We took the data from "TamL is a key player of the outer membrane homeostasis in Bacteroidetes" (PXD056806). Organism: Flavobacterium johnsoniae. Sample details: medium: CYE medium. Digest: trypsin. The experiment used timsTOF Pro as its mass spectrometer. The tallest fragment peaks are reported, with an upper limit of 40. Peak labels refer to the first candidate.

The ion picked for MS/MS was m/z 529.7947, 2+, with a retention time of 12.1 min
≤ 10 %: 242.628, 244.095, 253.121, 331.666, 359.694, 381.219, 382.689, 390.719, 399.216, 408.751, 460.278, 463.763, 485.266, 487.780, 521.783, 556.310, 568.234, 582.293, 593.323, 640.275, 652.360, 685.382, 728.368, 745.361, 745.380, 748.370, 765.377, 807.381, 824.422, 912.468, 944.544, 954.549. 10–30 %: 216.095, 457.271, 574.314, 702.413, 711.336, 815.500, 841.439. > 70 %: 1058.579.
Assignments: {"y4": 460.278, "y5": 574.314, "y6": 702.413, "y7": 815.500, "y8": 944.544, "b2": 244.095, "b4": 485.266, "b6": 728.368, "b7": 841.439, "b8": 912.468, "y5-H2O": 556.310, "y6-NH3": 685.382, "y8-H2O++": 463.763, "b5-NH3": 582.293, "b6-NH3": 711.336, "b7-NH3": 824.422, "a2": 216.095, "parent": 1058.579}
Proposed sequence: NELKNEIAK
P(correct): 99%
Modifications: none
Molecular formula: C45H79N13O16
Mass error: -1.8 ppm
Intensity explained: 62%
Backbone bonds with an ion: 8 of 8
Precursor neutral mass: 1057.575 Da
Stretches of unproven order: none